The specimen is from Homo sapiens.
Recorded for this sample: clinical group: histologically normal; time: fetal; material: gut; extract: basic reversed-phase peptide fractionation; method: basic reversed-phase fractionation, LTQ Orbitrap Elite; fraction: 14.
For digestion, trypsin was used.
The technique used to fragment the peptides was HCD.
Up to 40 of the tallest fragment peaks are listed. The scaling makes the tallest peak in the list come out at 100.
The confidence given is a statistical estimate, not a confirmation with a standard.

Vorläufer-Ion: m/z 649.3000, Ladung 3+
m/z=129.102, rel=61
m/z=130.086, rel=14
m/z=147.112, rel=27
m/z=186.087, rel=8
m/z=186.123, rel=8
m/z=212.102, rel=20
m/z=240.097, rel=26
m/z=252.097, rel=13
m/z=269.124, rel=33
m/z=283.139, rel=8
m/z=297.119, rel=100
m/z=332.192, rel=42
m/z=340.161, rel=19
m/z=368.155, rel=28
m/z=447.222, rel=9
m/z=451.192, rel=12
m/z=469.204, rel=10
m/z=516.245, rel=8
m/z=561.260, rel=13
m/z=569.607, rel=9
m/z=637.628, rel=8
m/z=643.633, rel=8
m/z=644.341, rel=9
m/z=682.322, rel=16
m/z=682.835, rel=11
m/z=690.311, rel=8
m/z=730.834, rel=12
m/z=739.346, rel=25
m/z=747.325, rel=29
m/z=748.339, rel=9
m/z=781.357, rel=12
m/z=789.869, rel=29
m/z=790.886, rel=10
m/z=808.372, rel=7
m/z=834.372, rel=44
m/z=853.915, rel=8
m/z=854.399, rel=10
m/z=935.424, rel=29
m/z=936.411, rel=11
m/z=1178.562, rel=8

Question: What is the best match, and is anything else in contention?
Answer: [Gln->pyro-Glu]-QGAGATNGKDKTSGENDGQK, 99%

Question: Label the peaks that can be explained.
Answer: 129.10 [y1-H2O]; 130.09 [y1-NH3]; 147.11 [y1]; 186.09 [int GQ]; 186.12 [int GK]; 212.10 [a3]; 240.10 [b3]; 269.12 [a4]; 297.12 [b4]; 332.19 [y3]; 340.16 [a5]; 368.16 [b5]; 447.22 [y4]; 451.19 [b6-H2O]; 469.20 [b6]; 561.26 [y5]; 682.32 [y13++]; 730.83 [y14-NH3++]; 739.35 [y14++]; 747.33 [y7]; 781.36 [y15-NH3++]; 789.87 [y15++]